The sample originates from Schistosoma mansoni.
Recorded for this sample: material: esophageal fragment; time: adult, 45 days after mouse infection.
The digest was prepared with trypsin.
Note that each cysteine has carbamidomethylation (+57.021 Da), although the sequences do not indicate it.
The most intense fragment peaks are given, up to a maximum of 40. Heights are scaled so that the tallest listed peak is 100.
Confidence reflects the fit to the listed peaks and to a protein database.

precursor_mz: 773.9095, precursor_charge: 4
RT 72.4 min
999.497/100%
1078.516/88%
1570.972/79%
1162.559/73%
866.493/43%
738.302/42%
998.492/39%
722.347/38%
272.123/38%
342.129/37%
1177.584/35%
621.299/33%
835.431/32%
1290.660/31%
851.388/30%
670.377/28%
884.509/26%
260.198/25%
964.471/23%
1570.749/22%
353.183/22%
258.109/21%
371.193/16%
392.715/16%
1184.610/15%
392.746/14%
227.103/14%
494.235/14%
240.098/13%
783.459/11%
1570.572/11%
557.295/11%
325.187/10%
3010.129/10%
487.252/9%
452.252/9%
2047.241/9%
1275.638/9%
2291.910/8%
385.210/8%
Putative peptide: AKELDLITVPEDLETQLNCHTGLLEIK (prob. 60%)
Observed mass: 3091.609 Da
Explained peaks: 260.20 -> y2, 1184.61 -> y10, 557.30 -> b5, 670.38 -> b6, 783.46 -> b7, 884.51 -> b8, 998.49 -> y17-NH3²⁺, 866.49 -> b8-H2O